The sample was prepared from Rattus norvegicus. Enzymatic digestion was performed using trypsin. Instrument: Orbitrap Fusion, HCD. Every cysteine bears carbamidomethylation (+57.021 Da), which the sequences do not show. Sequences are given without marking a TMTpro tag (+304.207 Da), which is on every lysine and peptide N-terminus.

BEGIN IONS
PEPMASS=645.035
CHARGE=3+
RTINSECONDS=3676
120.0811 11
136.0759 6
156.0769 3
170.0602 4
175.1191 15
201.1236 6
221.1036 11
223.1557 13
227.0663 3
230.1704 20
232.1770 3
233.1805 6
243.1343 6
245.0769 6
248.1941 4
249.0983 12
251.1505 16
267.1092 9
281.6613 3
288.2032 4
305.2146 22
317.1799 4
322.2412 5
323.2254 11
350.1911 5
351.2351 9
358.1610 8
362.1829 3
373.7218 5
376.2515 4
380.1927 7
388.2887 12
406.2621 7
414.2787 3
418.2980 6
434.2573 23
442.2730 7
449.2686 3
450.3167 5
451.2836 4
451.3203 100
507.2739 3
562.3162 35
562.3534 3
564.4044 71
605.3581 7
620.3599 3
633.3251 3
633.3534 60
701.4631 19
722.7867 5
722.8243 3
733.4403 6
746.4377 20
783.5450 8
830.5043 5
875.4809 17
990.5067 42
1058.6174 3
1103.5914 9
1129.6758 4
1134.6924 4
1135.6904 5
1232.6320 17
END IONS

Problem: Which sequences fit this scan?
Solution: EQALEDLEHLK (prob. 99%)

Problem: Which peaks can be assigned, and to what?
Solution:
y(1): 451.3203
y(2): 564.4044
y(3): 701.4631
y(3)++: 351.2351
y(4): 830.5043
y(6): 1058.6174
b(1): 434.2573
b(2): 562.3162
b(3): 633.3534
b(4): 746.4377
b(5): 875.4809
b(6): 990.5067
b(7): 1103.5914
b(8): 1232.6320
a(1): 406.2621
a(3): 605.3581
int. HL-CO: 223.1557
int. ED-H2O: 227.0663
int. LE: 243.1343
int. ED: 245.0769
int. EH-H2O: 249.0983
int. HL: 251.1505
int. EH: 267.1092
int. LED: 358.1610
int. LEH-H2O: 362.1829
int. LEH: 380.1927
whole tag: 305.2146

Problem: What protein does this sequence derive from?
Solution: NF-kappa-B essential modulator (Ikbkg, Q6TMG5), residues 119 to 129.